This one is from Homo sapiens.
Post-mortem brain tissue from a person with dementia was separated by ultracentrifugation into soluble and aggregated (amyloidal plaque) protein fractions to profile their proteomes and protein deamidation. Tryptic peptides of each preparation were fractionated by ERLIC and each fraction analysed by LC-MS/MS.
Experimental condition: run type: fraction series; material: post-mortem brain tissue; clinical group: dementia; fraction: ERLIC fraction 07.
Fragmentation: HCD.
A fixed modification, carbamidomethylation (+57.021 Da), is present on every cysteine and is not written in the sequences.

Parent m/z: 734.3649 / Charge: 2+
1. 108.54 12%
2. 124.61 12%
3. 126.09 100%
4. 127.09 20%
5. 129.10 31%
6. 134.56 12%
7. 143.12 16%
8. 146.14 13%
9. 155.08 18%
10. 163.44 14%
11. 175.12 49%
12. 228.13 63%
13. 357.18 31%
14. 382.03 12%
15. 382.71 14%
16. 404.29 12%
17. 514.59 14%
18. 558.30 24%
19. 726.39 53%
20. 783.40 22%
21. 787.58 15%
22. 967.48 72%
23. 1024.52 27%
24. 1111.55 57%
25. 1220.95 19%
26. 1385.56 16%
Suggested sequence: [Acetyl]-KGESGPSGPAGPTGAR (confidence 0.98)
Calculated monoisotopic mass: 1466.7114 Da
Source protein: Collagen alpha-1(I) chain (COL1A1, P02452)
Location: 781-796
Protein's organism: Homo sapiens
Matched peaks:
internal GP-CO	127.09
a1	143.12
internal GP	155.08
y1	175.12
b2	228.13
b3	357.18
y6	558.30
y8	726.39
y9	783.40
y11	967.48
y12	1024.52
y13	1111.55